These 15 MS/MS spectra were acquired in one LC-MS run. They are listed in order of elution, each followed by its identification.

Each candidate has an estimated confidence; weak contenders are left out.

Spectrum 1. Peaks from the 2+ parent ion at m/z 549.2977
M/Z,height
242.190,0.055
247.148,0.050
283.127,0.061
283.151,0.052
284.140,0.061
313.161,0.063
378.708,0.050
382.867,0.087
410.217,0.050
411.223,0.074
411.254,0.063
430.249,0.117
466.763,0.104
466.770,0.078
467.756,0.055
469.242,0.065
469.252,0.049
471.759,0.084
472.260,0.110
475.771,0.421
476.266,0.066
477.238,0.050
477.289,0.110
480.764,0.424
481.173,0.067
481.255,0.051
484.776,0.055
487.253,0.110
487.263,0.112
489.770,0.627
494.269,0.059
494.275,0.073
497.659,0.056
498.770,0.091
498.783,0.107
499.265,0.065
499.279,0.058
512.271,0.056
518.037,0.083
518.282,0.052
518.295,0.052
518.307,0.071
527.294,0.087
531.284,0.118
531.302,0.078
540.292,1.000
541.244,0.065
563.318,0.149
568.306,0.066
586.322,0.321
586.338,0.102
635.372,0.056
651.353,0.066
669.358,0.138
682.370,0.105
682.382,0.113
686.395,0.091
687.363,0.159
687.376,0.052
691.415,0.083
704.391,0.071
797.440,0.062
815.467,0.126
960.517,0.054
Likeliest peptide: EGTKAVTKYT
Est. probability: 99%
Matched peaks: 283.13 = y2 | 411.22 = y3 | 469.24 = b5-H2O | 475.77 = y9-H2O^2+ | 476.27 = y9-NH3^2+ | 480.76 = b9-H2O^2+ | 481.26 = b9-NH3^2+ | 484.78 = y9^2+ | 487.25 = b5 | 489.77 = b9^2+ | 494.27 = y4-H2O | 512.27 = y4 | 540.29 = parent-H2O^2+ | 568.31 = b6-H2O | 586.32 = b6 | 669.36 = b7-H2O | 682.38 = y6 | 687.36 = b7 | 797.44 = b8-H2O | 815.47 = b8 | 960.52 = b9-H2O

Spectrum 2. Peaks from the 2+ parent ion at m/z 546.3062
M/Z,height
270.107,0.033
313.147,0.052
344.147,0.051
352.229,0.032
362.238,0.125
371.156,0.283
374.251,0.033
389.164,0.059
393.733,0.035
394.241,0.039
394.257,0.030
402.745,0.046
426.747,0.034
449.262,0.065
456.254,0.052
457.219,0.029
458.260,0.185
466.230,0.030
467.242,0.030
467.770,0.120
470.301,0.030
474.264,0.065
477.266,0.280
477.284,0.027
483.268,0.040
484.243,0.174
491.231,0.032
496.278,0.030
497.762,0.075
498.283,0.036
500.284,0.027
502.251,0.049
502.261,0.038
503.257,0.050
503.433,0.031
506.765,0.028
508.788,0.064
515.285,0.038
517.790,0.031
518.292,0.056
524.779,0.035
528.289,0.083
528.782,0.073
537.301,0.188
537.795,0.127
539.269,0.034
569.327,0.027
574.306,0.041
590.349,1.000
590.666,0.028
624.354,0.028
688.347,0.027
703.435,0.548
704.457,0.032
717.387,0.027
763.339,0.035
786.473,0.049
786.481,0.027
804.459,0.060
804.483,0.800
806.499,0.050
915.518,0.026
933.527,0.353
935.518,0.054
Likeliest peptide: GTETIIDKSK
Est. probability: 99%
Matched peaks: 270.11 = b3-H2O | 362.24 = y3 | 371.16 = b4-H2O | 389.16 = b4 | 402.75 = y7^2+ | 458.26 = y8-H2O^2+ | 470.30 = int. IIDK | 477.27 = y4 | 484.24 = b5-H2O | 502.25 = b5 | 508.79 = y9-H2O^2+ | 517.79 = y9^2+ | 537.30 = parent-H2O^2+ | 590.35 = y5 | 703.44 = y6 | 786.47 = y7-H2O | 804.48 = y7 | 915.52 = y8-H2O | 933.53 = y8

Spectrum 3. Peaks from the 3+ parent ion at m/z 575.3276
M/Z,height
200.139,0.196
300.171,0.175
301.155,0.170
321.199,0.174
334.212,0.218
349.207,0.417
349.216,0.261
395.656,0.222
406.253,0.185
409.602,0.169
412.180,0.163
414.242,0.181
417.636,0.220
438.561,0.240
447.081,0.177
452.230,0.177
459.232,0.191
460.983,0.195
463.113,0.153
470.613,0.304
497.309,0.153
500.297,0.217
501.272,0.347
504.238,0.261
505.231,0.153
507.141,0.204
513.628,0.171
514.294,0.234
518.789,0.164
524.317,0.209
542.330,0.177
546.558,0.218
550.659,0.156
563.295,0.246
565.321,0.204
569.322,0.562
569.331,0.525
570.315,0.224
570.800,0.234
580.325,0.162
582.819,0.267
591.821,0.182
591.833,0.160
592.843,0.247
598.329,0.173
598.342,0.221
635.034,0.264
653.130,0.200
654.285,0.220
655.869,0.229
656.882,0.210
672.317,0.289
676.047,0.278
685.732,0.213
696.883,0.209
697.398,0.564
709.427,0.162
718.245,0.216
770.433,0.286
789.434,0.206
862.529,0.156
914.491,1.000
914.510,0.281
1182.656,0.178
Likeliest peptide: GKDIKGVSEIVHEGKK
Est. probability: 99%
Matched peaks: 301.16 = b3 | 349.21 = y6^2+ | 414.24 = b4 | 452.23 = int. HEGK | 513.63 = y14^3+ | 514.29 = b10^2+ | 524.32 = b5-H2O | 542.33 = b5 | 569.32 = parent-H2O^3+ | 580.33 = y5-H2O | 582.82 = y11-H2O^2+ | 591.83 = y11^2+ | 598.33 = y5 | 655.87 = y12^2+ | 696.88 = b13^2+ | 697.40 = y6 | 789.43 = b15^2+ | 914.49 = b9 | 1182.66 = y11

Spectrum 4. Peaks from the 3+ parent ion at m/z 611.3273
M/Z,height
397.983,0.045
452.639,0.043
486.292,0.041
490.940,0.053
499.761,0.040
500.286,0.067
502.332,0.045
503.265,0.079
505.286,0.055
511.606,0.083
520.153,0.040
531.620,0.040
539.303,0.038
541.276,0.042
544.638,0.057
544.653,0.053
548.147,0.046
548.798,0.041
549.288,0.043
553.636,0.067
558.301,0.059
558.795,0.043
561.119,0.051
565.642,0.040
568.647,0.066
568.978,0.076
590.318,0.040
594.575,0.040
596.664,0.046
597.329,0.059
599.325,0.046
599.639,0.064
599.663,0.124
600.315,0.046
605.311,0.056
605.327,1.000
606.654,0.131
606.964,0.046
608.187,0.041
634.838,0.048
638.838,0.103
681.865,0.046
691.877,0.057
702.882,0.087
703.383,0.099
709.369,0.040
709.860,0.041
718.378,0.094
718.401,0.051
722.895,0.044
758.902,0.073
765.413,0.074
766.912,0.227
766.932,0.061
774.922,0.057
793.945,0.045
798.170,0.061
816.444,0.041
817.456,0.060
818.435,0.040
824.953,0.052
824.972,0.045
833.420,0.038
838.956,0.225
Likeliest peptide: EAVQKSRTVDSKSLFH
Est. probability: 99%
Matched peaks: 500.29 = b9^2+ | 503.27 = y4 | 544.64 = y14^3+ | 548.80 = b10-H2O^2+ | 549.29 = b10-NH3^2+ | 605.33 = parent-H2O^3+ | 638.84 = y11^2+ | 702.88 = y12^2+ | 703.38 = y12^2+ iso1 | 718.38 = y6 | 765.41 = b14^2+ | 766.91 = y13^2+ | 816.44 = y14^2+ | 833.42 = y7 | 838.96 = b15^2+

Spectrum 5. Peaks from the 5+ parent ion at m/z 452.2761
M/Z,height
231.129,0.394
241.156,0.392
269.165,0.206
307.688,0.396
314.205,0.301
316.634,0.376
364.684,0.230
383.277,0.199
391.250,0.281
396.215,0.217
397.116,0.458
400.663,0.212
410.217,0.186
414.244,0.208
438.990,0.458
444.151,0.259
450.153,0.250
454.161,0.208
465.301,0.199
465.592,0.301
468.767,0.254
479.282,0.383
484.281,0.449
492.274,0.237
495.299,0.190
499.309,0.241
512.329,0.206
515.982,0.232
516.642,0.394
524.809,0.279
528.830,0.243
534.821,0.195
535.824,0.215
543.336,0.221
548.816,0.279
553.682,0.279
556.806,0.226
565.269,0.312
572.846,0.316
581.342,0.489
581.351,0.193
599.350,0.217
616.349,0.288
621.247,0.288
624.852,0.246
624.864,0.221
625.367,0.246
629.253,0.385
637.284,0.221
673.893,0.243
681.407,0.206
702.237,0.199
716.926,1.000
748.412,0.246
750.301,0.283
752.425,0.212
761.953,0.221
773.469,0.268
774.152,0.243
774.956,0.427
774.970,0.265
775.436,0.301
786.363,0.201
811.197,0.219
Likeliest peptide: KVANVSLLALYKGKKERPRS
Est. probability: 90%
Matched peaks: 479.28 = y8^2+ | 495.30 = b5-NH3 | 512.33 = b5 | 515.98 = y13^3+ | 534.82 = y9-NH3^2+ | 543.34 = y9^2+ | 553.68 = y14^3+ | 581.34 = b6-H2O | 599.35 = b6 | 616.35 = y10-NH3^2+ | 624.86 = y10^2+ | 625.37 = y10^2+ iso1 | 681.41 = y11^2+ | 716.93 = y12^2+ | 773.47 = y13^2+

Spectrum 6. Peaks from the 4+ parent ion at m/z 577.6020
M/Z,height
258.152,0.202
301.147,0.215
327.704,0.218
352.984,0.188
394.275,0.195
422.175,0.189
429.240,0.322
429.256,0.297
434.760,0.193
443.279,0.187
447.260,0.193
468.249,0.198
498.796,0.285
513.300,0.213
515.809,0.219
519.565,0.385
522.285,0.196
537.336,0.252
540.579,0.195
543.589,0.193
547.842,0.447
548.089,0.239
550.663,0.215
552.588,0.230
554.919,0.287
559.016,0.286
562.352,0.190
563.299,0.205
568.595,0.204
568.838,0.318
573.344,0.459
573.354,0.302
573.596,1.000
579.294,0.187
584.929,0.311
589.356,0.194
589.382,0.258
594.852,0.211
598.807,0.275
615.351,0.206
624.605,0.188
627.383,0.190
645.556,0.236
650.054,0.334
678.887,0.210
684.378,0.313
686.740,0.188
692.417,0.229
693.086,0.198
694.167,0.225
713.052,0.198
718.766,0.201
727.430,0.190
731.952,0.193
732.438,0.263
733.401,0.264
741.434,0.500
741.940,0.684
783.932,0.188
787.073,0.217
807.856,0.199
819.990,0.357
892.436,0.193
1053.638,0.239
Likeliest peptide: KGKDIKGVSEIVHEGKKIKLT
Est. probability: 90%
Matched peaks: 394.28 = y7^2+ | 429.24 = b4 | 573.34 = parent-NH3^4+ | 573.60 = parent-NH3^4+ iso1 | 589.36 = y16^3+ | 692.42 = b19^3+ | 732.44 = y13-H2O^2+ | 741.43 = y13^2+ | 741.94 = y13^2+ iso1 | 1053.64 = y9

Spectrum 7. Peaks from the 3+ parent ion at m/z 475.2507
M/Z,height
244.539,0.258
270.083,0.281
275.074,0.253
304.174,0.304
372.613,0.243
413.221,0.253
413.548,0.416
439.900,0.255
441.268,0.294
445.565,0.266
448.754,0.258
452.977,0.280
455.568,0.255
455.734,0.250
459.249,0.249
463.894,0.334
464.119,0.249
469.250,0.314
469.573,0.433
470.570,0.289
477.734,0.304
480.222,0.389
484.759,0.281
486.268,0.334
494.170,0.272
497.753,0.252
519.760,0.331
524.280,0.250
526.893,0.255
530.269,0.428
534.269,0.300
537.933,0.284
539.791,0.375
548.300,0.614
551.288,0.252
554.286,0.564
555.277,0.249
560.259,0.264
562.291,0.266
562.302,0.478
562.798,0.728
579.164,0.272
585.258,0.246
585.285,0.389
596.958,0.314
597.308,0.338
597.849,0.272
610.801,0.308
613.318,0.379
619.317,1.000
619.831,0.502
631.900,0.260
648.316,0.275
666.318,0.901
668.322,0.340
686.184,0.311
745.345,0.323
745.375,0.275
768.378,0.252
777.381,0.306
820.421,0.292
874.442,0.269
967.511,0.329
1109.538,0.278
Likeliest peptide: KSDKWIDIHNPA
Est. probability: 99%
Matched peaks: 459.25 = b4 | 469.25 = parent-H2O^3+ | 469.57 = parent-NH3^3+ | 484.76 = b8-H2O^2+ | 534.27 = y5-NH3 | 551.29 = y5 | 562.30 = b9^2+ | 610.80 = b10-NH3^2+ | 619.32 = b10^2+ | 648.32 = y11^2+ | 666.32 = y6

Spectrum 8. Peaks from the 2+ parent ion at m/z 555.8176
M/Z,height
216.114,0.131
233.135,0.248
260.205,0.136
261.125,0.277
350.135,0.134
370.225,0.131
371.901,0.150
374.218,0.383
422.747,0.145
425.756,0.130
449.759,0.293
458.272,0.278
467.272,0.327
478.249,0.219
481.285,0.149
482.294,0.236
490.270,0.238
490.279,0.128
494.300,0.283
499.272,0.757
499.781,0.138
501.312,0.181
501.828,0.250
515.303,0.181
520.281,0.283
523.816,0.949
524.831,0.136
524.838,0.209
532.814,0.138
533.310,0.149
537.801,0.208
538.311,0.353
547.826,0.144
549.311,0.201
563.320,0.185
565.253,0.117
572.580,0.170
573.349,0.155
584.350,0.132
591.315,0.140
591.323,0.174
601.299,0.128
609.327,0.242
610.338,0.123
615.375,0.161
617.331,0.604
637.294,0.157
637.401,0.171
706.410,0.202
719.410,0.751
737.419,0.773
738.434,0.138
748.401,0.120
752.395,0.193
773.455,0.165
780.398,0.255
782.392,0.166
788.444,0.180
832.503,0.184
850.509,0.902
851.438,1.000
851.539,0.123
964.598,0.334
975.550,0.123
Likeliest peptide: M(ox)ILKDYAKL
Est. probability: 99%
Matched peaks: 233.14 = a2 | 261.13 = b2 | 350.14 = int. DYA | 374.22 = b3 | 425.76 = y7^2+ | 482.29 = y8^2+ | 490.27 = b8^2+ | 494.30 = y4 | 520.28 = int. LKDY | 523.82 = parent-CH4SO^2+ | 591.32 = y5-H2O | 609.33 = y5 | 617.33 = b5 | 719.41 = y6-H2O | 737.42 = y6 | 780.40 = b6 | 832.50 = y7-H2O | 850.51 = y7 | 851.44 = b7

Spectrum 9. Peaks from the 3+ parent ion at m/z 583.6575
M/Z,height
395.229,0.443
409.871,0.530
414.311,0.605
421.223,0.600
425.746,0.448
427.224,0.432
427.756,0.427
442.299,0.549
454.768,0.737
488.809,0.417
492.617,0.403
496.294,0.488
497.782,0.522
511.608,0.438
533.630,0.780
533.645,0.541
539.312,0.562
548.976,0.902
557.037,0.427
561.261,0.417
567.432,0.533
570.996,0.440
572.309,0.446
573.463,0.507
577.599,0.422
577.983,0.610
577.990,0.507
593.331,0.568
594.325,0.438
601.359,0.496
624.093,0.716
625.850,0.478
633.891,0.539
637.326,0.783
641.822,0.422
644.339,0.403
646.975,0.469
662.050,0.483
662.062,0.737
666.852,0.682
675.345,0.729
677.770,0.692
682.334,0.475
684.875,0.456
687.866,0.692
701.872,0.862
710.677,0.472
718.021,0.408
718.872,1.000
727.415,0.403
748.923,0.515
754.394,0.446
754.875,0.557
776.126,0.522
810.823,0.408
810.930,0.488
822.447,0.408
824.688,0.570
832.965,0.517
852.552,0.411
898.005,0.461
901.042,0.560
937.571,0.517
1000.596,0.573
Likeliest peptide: KIAPYVAHNFNKLFS
Est. probability: 90%
Matched peaks: 497.78 = b9^2+ | 577.98 = parent-NH3^3+ | 718.87 = y12^2+ | 748.92 = b13^2+ | 754.39 = y13^2+ | 810.93 = y14^2+ | 822.45 = b14^2+

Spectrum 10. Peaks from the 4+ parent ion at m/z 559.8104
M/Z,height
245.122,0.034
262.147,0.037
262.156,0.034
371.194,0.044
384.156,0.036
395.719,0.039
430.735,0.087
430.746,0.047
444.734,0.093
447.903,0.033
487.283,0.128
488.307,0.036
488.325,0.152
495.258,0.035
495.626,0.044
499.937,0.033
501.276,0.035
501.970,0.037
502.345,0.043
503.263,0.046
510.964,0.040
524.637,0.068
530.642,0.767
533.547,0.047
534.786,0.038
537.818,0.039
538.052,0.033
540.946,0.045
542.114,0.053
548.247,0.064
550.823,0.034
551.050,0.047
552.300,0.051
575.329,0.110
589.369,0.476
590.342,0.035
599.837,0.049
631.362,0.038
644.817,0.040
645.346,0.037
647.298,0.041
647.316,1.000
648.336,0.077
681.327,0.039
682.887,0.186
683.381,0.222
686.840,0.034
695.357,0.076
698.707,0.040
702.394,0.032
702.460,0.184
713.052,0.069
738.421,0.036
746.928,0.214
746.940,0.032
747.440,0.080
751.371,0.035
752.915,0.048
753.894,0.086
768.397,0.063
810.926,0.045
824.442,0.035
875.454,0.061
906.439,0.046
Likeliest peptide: VFREDPKTREEFLTLIRS
Est. probability: 90%
Matched peaks: 245.12 = y2-NH3 | 262.15 = y2 | 488.33 = y4 | 530.64 = y13^3+ | 548.25 = int. FRED | 589.37 = y5 | 647.32 = b5 | 682.89 = y11^2+ | 702.46 = y6 | 713.05 = y17^3+ | 738.42 = y12-NH3^2+ | 746.93 = y12^2+ | 824.44 = b13^2+

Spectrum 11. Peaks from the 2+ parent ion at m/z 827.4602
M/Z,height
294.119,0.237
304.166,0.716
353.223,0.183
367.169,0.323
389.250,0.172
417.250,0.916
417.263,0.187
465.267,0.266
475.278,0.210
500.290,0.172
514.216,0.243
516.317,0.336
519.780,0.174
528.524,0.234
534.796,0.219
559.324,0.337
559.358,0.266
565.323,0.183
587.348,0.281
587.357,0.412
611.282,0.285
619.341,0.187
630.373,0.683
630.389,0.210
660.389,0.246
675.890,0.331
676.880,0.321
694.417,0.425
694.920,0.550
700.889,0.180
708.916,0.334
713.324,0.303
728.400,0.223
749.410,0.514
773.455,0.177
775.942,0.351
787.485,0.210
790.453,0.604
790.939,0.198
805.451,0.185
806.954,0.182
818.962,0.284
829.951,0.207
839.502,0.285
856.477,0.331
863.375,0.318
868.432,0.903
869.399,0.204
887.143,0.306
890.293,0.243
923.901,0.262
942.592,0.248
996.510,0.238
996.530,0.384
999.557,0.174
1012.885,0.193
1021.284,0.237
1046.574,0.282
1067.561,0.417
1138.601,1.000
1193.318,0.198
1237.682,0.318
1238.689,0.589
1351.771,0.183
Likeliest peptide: GVFIVAAKRTPFGAYG
Est. probability: 99%
Matched peaks: 304.17 = b3 | 417.25 = b4 | 516.32 = b5 | 559.36 = a6 | 587.36 = b6 | 611.28 = y6 | 619.34 = y12^2+ | 675.89 = y13^2+ | 749.41 = y14^2+ | 868.43 = y8 | 942.59 = b9 | 996.53 = y9 | 1067.56 = y10 | 1138.60 = y11 | 1237.68 = y12

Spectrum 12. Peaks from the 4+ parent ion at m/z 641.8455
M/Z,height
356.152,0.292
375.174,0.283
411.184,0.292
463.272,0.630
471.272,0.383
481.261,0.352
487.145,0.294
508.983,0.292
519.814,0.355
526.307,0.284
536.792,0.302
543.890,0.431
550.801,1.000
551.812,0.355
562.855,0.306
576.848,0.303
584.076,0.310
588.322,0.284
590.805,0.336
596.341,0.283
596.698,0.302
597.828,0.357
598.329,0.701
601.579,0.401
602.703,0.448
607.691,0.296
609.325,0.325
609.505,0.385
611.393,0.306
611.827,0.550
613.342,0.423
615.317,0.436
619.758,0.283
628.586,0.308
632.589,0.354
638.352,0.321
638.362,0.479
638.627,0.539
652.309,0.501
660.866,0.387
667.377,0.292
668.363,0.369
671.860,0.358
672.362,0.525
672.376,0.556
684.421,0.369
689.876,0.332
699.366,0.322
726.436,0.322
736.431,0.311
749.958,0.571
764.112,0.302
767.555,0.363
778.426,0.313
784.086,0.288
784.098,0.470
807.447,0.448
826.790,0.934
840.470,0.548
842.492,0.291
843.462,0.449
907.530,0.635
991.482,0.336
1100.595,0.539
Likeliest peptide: SGAGEHLKTDLLLEPYNKYRFL
Est. probability: 90%
Matched peaks: 550.80 = y8^2+ | 598.33 = y4 | 611.83 = b12^2+ | 615.32 = y9^2+ | 638.35 = y15^3+ | 652.31 = b7 | 668.36 = b13^2+ | 671.86 = y10^2+ | 672.36 = y10^2+ iso1 | 726.44 = y5 | 807.45 = y20^3+ | 840.47 = y6 | 1100.60 = y8

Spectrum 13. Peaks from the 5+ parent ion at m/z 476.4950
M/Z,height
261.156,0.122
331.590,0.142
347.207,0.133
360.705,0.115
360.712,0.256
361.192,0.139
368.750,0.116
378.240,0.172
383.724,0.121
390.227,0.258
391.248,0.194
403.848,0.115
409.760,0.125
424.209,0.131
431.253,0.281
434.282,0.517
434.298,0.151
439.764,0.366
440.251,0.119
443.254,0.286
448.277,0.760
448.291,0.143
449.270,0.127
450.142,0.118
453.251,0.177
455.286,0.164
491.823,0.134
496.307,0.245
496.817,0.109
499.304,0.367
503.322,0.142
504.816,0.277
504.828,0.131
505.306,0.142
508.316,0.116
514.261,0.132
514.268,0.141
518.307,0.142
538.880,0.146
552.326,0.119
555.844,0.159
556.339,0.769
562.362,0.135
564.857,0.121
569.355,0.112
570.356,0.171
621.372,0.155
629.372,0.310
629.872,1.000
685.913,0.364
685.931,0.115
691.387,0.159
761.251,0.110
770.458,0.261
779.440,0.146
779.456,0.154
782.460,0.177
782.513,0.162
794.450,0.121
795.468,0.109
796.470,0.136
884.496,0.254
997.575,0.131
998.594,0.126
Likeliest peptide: RAKVNVNLLIFLLNKKFYGK
Est. probability: 99%
Matched peaks: 439.76 = b8-NH3^2+ | 448.28 = b8^2+ | 496.31 = b9-NH3^2+ | 499.30 = y8^2+ | 504.82 = b9^2+ | 514.27 = y4 | 518.31 = int. NKKF | 552.33 = b5-NH3 | 555.84 = y9^2+ | 569.36 = b5 | 629.37 = y10^2+ | 685.91 = y11^2+ | 770.46 = y6 | 782.46 = b7 | 884.50 = y7 | 997.58 = y8

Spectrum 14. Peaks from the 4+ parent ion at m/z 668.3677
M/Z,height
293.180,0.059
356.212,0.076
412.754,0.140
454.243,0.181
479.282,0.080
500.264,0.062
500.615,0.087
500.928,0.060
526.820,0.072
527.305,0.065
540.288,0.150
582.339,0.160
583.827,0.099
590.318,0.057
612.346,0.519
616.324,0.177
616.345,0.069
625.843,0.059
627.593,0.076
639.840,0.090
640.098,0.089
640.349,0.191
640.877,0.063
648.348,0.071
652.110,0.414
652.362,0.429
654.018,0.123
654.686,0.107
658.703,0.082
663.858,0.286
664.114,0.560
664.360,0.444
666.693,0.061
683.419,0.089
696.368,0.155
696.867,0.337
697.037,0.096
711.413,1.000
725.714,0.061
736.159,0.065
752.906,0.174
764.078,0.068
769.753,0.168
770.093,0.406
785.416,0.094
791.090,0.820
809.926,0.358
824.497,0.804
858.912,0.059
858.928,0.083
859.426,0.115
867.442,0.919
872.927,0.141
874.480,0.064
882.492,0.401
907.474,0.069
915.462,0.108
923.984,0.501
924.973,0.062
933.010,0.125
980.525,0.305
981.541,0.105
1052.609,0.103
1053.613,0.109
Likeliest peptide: SGPRTLVLLDNLNVRDTHSLFFR
Est. probability: 90%
Matched peaks: 356.21 = b7^2+ | 412.75 = b8^2+ | 454.24 = y7^2+ | 540.29 = y13^3+ | 582.34 = y4 | 583.83 = b11^2+ | 612.35 = b6 | 616.32 = y15^3+ | 654.02 = y16^3+ | 663.86 = parent-H2O^4+ | 664.11 = parent-NH3^4+ | 664.36 = parent-NH3^4+ iso1 | 683.42 = a7 | 696.37 = y11^2+ | 697.04 = b19^3+ | 711.41 = b7 | 752.91 = y12^2+ | 809.93 = y13^2+ | 824.50 = b8 | 858.93 = y14-NH3^2+ | 859.43 = y14-NH3^2+ iso1 | 867.44 = y14^2+ | 882.49 = b16^2+ | 907.47 = y7 | 915.46 = y15-NH3^2+ | 923.98 = y15^2+ | 933.01 = b17^2+ | 980.53 = y16^2+ | 1052.61 = b10 | 1053.61 = b10 iso1

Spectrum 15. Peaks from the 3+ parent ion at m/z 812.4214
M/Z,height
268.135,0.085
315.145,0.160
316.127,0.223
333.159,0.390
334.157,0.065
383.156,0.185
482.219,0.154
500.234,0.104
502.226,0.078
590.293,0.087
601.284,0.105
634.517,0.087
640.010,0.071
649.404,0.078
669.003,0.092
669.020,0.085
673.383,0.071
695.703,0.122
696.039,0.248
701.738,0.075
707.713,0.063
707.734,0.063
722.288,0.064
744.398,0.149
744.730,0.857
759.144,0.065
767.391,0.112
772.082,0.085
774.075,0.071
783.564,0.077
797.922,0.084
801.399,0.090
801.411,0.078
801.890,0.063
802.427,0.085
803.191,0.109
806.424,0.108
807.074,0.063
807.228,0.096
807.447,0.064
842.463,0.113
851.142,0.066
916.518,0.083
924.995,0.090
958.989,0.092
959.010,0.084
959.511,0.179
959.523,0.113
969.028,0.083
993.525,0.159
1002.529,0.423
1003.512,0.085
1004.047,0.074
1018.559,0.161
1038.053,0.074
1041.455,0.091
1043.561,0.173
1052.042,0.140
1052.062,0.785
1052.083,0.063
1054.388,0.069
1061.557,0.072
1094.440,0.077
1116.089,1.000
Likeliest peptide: DPTSVTLKPM(ox)EIRTFLASVQW
Est. probability: 90%
Matched peaks: 315.15 = y2-H2O | 316.13 = y2-NH3 | 333.16 = y2 | 383.16 = b4-H2O | 482.22 = b5-H2O | 500.23 = b5 | 502.23 = y4-NH3 | 590.29 = y5 | 601.28 = b6 | 806.42 = parent-H2O^3+ | 842.46 = b8 | 959.01 = b17^2+ | 959.51 = y16-H2O^2+ | 993.53 = b18-H2O^2+ | 1002.53 = b18^2+ | 1043.56 = b19-NH3^2+ | 1052.06 = b19^2+ | 1116.09 = b20^2+

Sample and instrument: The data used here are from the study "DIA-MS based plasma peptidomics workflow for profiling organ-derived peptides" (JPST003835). Taxon: Mus musculus. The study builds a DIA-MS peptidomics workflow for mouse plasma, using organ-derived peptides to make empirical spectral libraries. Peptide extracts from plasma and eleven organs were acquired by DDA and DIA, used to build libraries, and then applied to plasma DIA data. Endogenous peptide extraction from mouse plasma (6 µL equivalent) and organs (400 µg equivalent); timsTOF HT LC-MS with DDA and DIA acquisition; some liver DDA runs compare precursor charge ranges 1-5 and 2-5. Recorded for this sample: material: liver; extract: endogenous peptide extract. The peptides went into the measurement without being digested by a protease. Which instrument? timsTOF HT.